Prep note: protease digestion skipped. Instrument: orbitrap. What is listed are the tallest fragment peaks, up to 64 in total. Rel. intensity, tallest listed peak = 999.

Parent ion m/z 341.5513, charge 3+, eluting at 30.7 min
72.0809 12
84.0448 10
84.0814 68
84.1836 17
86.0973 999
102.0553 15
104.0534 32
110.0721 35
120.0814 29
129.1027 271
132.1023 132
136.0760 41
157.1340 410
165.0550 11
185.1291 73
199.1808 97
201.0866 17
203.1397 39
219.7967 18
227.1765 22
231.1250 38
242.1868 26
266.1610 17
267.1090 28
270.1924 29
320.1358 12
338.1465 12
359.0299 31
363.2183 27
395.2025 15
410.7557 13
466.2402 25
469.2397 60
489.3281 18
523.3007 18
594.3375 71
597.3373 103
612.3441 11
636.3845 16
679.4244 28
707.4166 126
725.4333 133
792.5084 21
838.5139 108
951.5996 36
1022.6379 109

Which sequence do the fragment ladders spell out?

The precursor's neutral mass is 1021.632 Da, given m/z 341.5513 and charge 3+.

y series, read from the C-terminus, starting from water plus a proton (19.018):
y1 132.1023: +113.0845 = L/I
y2 203.1397: +71.0374 = A
y4 469.2397: +266.1000 = perhaps E + H (order unknown)
y5 597.3373: +128.0976 = K
y6 725.4333: +128.0960 = K
y7 838.5139: +113.0806 = L/I
y8 951.5996: +113.0857 = L/I
Delta mass, final y ion to intact peptide (MH+): 71.04 = A

Combined: ALLKK[266.1000]AL. These steps give only the mass of each gap. L = Leu or Ile.

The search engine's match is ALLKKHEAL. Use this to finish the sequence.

266.1000 = HE (calculated 266.102)
Calculated mass 1021.628 Da; observed 1021.632 Da.

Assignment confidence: 0.99
Interpreted peaks:
m/z 132.10: y1
m/z 203.14: y2
m/z 469.24: y4
m/z 597.34: y5
m/z 725.43: y6
m/z 363.22: y6^2+
m/z 838.51: y7
m/z 951.60: y8
m/z 185.13: b2
m/z 410.76: b7^2+
m/z 707.42: y6-H2O
m/z 157.13: a2
m/z 1022.64: precursor
m/z 199.18: int(LL-CO)
m/z 201.09: int(EA)
m/z 227.18: int(LL)
m/z 242.19: int(LK)
m/z 266.16: int(KH)
m/z 267.11: int(HE)
m/z 320.14: int(HEA-H2O)
m/z 338.15: int(HEA)
m/z 395.20: int(KHE)
m/z 466.24: int(KHEA)
m/z 523.30: int(KKHE)
m/z 84.04: immonium E-H2O
m/z 84.08: immonium K-NH3
m/z 86.10: immonium L/I
m/z 102.06: immonium E
m/z 110.07: immonium H